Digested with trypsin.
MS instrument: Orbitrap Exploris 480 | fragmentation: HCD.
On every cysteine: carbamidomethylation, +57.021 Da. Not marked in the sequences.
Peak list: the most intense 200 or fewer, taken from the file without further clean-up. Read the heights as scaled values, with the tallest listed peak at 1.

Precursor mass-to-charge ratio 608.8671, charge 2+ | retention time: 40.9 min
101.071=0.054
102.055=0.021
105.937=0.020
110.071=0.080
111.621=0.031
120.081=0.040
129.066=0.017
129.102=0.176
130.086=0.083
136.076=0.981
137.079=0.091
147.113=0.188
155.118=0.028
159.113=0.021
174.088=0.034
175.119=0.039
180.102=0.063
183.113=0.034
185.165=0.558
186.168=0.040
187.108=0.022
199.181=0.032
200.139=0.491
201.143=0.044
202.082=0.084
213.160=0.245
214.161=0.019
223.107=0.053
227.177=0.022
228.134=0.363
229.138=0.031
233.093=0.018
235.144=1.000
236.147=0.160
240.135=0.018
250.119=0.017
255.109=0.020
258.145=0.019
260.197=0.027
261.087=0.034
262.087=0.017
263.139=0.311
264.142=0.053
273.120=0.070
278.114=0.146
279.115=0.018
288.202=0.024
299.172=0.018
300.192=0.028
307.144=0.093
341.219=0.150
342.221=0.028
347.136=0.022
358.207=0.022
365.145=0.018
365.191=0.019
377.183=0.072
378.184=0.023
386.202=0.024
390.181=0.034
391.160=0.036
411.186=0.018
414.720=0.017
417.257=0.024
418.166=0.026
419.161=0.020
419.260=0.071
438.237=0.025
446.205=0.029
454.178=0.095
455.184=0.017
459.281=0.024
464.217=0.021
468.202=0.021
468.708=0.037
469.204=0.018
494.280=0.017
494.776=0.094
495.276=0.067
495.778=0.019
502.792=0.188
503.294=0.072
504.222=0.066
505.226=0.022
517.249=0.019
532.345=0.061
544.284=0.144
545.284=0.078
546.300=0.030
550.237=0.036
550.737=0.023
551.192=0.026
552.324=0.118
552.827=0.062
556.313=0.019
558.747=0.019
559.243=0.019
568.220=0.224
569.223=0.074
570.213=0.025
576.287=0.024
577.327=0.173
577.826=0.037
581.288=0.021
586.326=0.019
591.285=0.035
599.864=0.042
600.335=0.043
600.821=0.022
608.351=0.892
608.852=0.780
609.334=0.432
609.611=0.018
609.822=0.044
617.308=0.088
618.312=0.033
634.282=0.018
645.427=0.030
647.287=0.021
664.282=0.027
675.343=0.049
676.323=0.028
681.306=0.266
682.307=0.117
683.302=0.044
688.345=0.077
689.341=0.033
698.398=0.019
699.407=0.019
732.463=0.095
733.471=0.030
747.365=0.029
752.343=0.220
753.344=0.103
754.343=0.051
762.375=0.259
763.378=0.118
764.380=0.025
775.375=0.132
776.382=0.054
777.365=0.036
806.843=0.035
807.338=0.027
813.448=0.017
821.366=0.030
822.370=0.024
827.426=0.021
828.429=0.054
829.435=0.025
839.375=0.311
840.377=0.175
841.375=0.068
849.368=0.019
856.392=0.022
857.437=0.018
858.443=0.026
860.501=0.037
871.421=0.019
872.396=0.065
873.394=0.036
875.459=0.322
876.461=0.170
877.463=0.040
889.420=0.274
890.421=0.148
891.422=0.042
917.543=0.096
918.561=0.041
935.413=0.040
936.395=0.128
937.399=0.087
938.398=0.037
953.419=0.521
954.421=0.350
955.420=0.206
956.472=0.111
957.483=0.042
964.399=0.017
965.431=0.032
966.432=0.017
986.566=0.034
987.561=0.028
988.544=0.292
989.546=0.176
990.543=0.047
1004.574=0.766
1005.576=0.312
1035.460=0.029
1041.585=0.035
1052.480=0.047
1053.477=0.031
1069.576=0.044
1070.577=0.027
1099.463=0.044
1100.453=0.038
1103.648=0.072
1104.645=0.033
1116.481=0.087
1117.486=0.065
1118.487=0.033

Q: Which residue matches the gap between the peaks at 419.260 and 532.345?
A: The difference is 113.085, which corresponds to leucine or isoleucine (L/I), residue mass 113.084.

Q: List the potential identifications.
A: IVSGQSIIGSKK, probability 0.99

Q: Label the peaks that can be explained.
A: imm. Q (101.071), y1-18 (129.102), y1-17 (130.086), y1 (147.113), a2 (185.165), a2+i (186.168), b2 (213.160), b2+i (214.161), int IGS-18 (240.135), int SGQ-18 (255.109), int IGS (258.145), int SGQ (273.120), b3 (300.192), int GQSI (386.202), y4 (419.260), y9(2+) (459.281), y10-17(2+) (494.280), y10(2+) (502.792), y10(2+)+i (503.294), y5 (532.345), y11(2+) (552.324), y11(2+)+i (552.827), precursor-18(2+) (599.864), y6 (645.427), y7 (732.463), y7+i (733.471), y9 (917.543), y10-18 (986.566), y10-18+i (987.561), y10 (1004.574), y10+i (1005.576), y11 (1103.648), y11+i (1104.645)
Likely co-fragmented peptide: VYNSALNM[Oxidation]CK, charge 2, m/z 608.28; its peaks: b2 (263.139), y2 (307.144), b3 (377.183), y3 (454.178), b4 (464.217), y4 (568.220), y5 (681.306), y6 (752.343), b7 (762.375), y7 (839.375), y8 (953.419), y9 (1116.481)